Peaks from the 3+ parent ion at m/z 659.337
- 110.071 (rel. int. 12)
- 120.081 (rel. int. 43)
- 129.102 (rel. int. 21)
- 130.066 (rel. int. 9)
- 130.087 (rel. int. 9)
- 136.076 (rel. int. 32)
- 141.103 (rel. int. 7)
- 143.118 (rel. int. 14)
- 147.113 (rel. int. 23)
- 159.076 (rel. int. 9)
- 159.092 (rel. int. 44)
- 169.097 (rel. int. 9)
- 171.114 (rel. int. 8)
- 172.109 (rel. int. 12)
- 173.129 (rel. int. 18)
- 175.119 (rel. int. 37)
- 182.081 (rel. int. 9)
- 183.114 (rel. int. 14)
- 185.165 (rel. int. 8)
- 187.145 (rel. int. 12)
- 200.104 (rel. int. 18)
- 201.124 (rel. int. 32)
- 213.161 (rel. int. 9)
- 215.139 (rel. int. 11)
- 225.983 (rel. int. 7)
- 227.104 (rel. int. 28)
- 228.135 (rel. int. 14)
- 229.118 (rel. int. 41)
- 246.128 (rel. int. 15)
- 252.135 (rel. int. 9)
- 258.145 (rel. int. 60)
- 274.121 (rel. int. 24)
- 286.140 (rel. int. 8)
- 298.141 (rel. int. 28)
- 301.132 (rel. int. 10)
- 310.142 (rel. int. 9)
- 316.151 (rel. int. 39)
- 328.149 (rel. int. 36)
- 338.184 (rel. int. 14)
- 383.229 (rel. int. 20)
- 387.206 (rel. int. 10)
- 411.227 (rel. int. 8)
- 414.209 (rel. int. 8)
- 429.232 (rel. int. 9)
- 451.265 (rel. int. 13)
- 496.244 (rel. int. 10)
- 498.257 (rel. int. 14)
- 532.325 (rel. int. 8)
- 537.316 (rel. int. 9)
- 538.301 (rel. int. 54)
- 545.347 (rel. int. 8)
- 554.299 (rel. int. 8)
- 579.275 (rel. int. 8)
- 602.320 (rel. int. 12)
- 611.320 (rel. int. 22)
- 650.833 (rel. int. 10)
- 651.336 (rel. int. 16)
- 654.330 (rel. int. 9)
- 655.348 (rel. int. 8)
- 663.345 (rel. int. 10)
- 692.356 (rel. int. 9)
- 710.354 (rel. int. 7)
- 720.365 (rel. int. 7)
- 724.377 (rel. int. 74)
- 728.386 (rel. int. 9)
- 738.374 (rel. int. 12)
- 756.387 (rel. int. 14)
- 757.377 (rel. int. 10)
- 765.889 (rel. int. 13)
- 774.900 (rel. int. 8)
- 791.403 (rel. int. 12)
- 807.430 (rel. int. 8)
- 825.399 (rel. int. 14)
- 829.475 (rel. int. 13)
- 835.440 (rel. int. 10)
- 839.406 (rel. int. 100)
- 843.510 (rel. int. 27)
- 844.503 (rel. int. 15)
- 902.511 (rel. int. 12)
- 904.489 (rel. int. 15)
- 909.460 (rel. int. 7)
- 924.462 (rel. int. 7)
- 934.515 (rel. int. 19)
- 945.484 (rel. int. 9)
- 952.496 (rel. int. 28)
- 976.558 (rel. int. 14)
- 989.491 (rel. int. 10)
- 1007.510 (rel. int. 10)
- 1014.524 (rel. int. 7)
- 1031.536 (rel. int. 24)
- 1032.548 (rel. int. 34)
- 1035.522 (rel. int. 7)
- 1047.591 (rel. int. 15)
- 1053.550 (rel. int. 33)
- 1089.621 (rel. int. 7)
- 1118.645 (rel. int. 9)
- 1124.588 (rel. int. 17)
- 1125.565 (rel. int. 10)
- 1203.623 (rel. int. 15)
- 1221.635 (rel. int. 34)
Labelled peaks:
- imm(Y), 136.08
- imm(W), 159.09
- y1, 175.12
- b2, 228.14
- b3-NH3, 298.14
- PET-H2O internal, 310.14
- PET internal, 328.15
- y2, 338.18
- PATI internal, 383.23
- WSL internal, 387.21
- b4-NH3, 411.23
- y3, 451.27
- PETPA internal, 496.24
- PATID internal, 498.26
- y4, 538.30
- y10-H2O^2, 602.32
- y10^2, 611.32
- y5, 724.38
- b7-NH3, 738.37
- y13-H2O^2, 765.89
- y13^2, 774.90
- y6, 839.41
- y7, 952.50
- b10-NH3, 1007.51
- y8-H2O, 1035.52
- y8, 1053.55
- y9, 1124.59
- y10-H2O, 1203.62
- y10, 1221.64
Top hit: LNSLPETPATIDWSLYR
Assignment confidence: highly likely, 90%
Modifications: none
Monoisotopic mass: 1975.0051 Da
Intensity explained: 42%
Bonds covered: 12 of 16

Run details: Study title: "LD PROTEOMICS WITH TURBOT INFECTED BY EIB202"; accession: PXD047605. Sampled organism(s): Scophthalmus maximus. The sample: material: liver lipid droplets; time: 48 hours post-injection; treatment: PBS injection (control). The proteins had been digested by trypsin. Spectra were acquired by HCD fragmentation; the instrument was Q Exactive HF.